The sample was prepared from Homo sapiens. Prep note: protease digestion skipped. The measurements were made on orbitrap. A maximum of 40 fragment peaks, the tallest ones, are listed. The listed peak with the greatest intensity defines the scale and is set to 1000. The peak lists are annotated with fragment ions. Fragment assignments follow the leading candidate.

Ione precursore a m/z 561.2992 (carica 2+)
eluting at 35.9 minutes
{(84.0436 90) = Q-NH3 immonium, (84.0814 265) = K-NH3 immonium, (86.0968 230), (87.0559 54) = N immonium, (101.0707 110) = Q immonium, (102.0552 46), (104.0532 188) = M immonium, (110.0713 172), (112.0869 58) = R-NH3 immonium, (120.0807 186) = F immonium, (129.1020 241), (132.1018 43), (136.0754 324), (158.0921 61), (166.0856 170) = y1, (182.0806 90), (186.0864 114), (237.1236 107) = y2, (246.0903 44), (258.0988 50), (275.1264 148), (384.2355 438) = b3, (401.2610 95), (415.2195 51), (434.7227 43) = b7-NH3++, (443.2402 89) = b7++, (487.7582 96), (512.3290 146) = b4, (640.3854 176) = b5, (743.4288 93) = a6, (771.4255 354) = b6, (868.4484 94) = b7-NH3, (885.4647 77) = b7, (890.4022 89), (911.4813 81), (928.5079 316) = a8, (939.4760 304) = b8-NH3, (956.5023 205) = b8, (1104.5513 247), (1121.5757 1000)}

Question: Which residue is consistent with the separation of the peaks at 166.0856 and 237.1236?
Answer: A difference of 71.0380 is observed; it matches alanine (A), residue mass 71.0371.

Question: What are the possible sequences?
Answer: RVQKQMNAF
Assignment confidence: secure
Lower-ranked matches: nothing close